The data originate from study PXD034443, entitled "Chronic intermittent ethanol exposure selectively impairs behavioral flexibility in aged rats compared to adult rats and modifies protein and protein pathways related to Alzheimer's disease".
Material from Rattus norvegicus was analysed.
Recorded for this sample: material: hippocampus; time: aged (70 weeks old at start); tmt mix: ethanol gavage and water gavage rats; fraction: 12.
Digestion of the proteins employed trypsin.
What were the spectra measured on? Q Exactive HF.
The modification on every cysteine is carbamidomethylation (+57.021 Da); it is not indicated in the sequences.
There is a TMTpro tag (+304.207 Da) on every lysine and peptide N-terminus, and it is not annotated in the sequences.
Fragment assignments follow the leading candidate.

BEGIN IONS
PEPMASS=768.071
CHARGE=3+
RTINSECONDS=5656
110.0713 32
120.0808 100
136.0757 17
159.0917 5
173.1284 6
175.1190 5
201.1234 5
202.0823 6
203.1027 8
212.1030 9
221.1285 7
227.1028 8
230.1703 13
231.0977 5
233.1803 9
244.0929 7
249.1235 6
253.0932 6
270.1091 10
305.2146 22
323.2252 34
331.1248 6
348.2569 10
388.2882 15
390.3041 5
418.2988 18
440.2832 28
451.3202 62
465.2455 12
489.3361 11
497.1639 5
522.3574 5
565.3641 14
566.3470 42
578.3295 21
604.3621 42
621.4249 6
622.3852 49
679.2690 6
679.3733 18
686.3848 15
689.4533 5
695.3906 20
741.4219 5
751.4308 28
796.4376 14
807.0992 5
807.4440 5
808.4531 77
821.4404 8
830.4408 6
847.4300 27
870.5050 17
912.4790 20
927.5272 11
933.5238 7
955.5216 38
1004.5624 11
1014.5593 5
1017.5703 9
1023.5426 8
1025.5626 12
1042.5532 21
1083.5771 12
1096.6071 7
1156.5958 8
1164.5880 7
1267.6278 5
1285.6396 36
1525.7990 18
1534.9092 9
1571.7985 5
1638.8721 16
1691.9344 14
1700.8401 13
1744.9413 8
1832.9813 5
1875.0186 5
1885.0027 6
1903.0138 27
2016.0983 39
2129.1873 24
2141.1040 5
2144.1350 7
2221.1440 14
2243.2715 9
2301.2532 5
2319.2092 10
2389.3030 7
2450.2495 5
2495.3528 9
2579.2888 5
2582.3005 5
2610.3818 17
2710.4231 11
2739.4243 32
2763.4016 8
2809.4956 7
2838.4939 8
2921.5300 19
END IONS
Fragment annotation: 451.3202 [y1], 565.3641 [y2], 622.3852 [y3], 870.5050 [y5], 1017.5703 [y6], 418.2988 [b1], 489.3361 [b2], 604.3621 [b3], 751.4308 [b4], 808.4531 [b5], 955.5216 [b6], 1042.5532 [b7], 1156.5958 [b8], 1285.6396 [b9], 1267.6278 [b9-H2O], 390.3041 [a1], 927.5272 [a6], 1014.5593 [a7], 331.1248 [int SNE], 120.0808 [immonium F], 305.2146 [intact tag]
Putative peptide: IADFGFSNEFTFGNK
Reliability: 0.99
Calculated monoisotopic mass: 2301.1927 Da
Intensity explained: 39%
From protein: Serine/threonine-protein kinase MARK2 (Mark2, O08679)
Protein positions: 191-205
Taxon: Rattus norvegicus
Precursor neutral mass: 2301.191 Da